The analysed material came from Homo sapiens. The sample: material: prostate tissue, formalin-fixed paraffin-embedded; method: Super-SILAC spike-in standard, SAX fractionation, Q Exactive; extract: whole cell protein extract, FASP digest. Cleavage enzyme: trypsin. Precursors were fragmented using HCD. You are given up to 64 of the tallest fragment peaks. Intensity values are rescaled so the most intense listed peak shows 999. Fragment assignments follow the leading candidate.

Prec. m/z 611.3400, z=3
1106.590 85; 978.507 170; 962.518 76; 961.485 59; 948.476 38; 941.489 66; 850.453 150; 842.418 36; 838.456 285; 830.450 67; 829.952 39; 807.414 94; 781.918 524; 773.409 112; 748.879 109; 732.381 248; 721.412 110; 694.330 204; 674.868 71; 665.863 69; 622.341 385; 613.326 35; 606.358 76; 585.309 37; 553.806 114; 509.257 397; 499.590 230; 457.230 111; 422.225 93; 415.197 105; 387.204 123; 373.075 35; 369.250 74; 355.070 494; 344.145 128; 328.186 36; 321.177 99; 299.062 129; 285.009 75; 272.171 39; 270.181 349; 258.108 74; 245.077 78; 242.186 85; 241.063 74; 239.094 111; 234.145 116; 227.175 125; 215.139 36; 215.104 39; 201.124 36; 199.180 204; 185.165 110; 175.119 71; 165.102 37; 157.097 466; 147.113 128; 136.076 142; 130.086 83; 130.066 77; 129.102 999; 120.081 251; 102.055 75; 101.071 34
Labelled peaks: 129.10 a1 | 781.92 y14^2 | 157.10 b1 | 509.26 y5 | 622.34 y6 | 270.18 b2 | 838.46 y15^2 | 732.38 y13^2 | 978.51 y9 | 850.45 y8 | 147.11 y1 | 344.15 int. VDE | 234.15 y2 | 553.81 y10^2 | 773.41 y14-NH3^2 | 457.23 int. IVDE | 721.41 y7 | 321.18 y3 | 422.23 y4 | 242.19 a2 | 130.09 y1-NH3 | 245.08 int. DE | 102.06 imm. E | 369.25 b3 | 258.11 int. QE | 674.87 y12^2 | 665.86 y12-H2O^2 | 830.45 y15-NH3^2 iso1 | 961.49 y9-NH3 | 215.10 int. VD | 829.95 y15-NH3^2 | 328.19 int. IVD | 201.12 int. IS | 613.33 b5 | 101.07 imm. Q
Peptide call: [Carbamyl]-IIVDELKQEVISTSSK (99%)
Mods: carbamylation on the N-terminus
Formula: C79H138N20O29
Calculated mass: 1830.9939 Da
Error: +2.4 ppm
Share of listed intensity explained: 64%
Organism: Homo sapiens
Observed mass: 1830.998 Da
Residues whose order the peaks leave open: none